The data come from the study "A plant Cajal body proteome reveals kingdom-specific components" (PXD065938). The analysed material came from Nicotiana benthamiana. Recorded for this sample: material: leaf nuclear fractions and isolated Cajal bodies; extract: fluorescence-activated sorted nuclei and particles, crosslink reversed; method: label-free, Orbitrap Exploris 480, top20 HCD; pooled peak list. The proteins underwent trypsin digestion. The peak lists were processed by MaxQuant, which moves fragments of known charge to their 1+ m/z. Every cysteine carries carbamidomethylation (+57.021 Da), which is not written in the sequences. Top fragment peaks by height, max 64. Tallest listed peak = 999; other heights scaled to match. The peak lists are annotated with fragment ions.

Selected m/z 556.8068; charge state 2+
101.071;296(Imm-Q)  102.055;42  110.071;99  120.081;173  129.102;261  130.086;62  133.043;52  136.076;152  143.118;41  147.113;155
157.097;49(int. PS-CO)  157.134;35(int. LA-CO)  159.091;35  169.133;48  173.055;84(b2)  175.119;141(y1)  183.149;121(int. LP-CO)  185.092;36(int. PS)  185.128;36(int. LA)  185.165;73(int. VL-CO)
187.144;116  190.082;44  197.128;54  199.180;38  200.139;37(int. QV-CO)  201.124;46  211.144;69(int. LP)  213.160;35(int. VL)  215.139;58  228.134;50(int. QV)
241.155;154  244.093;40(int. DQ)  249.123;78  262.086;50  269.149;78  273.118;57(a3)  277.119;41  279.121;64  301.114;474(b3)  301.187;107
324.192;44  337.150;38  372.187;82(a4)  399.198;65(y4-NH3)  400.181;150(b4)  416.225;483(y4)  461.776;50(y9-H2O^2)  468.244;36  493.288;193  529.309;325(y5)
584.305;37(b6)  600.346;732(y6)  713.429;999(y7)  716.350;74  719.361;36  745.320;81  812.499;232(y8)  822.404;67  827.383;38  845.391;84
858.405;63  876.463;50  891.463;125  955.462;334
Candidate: GDQVLALPSGR
Match confidence: confident, 99%
Other contenders: n/a
Molecular formula: C47H81N15O16 | Bond coverage: 7 of 10 | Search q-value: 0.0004 | Protein: Uncharacterized protein LOC107793196 isoform X2 (LOC107793196, A0AC58U3M2) | Protein positions: 216-226